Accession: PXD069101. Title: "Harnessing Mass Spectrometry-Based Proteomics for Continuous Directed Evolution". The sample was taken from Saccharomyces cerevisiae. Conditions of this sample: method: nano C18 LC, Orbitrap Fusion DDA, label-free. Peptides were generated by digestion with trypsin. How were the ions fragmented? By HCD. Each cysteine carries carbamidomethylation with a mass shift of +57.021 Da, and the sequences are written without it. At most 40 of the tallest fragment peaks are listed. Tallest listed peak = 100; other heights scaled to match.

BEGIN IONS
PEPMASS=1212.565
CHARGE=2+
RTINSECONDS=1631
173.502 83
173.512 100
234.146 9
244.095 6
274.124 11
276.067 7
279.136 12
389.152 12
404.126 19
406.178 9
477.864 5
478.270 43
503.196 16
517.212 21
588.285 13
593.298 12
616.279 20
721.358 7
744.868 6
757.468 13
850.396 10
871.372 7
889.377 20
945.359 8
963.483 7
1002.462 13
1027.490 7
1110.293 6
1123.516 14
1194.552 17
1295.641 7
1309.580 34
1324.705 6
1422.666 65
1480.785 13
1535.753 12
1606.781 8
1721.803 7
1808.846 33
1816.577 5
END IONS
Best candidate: ICDQVSDAILDACLEQDPFSK
How sure: 99%
Modified residues: only the fixed ones
Elemental formula: C102H162N26O38S2
Calculated mass: 2423.0985 Da
Share of listed intensity explained: 61%
Backbone bonds with an ion: 17 of 20
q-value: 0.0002
Source protein: S-adenosylmethionine synthase 2 (SAM2, P19358)
Residues: 22-42
Organism: Saccharomyces cerevisiae
Measured neutral mass: 2423.115 Da
Residues the ladder does not order: I1-C2, P18-F19, S20-K21
Matched peaks: y2 = 234.146 | y4 = 478.270 | y5 = 593.298 | y6 = 721.358 | y7 = 850.396 | y8 = 963.483 | y9 = 1123.516 | y10 = 1194.552 | y11 = 1309.580 | y12 = 1422.666 | y13 = 1535.753 | y14 = 1606.781 | y15 = 1721.803 | y16 = 1808.846 | b2 = 274.124 | b3 = 389.152 | b4 = 517.212 | b5 = 616.279 | b8 = 889.377 | b9 = 1002.462 | b8-H2O = 871.372 | a5 = 588.285 | internal DQ = 244.095 | internal CD = 276.067 | internal CDQ = 404.126 | internal CDQV = 503.196